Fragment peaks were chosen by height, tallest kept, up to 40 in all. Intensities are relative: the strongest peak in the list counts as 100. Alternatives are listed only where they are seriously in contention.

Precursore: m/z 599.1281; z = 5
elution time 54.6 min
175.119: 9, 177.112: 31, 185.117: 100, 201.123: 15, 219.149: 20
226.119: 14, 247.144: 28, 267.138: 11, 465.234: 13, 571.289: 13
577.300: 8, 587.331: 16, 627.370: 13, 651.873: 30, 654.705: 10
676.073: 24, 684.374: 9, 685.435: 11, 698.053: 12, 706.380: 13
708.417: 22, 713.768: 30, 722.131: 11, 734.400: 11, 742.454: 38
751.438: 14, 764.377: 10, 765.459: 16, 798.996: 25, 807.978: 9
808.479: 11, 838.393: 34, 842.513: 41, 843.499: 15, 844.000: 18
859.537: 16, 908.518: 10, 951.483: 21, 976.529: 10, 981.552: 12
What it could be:
1. LAQTYPQVEFEALLIRC(+57.02)TQLAKDRK 60%
Measured neutral mass: 2990.604 Da
Explained peaks: {"b5": 577.300, "y16^3": 654.705, "y12^2": 751.438, "y13^2": 807.978, "y13^2 13C": 808.479, "y14^2": 843.499, "y14^2 13C": 844.000, "y16^2": 981.552}

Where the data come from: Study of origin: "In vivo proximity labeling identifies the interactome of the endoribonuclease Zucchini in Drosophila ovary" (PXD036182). Biological source: Drosophila melanogaster. Ovaries lysed in SDS, acetone precipitated, urea denatured, reduced, alkylated, trypsin digested; biotinylated peptides enriched on streptavidin beads and eluted with acetonitrile/TFA; label-free LC-MS/MS on Orbitrap Eclipse. The protease used was trypsin. MS/MS on Orbitrap Eclipse, fragmentation by HCD.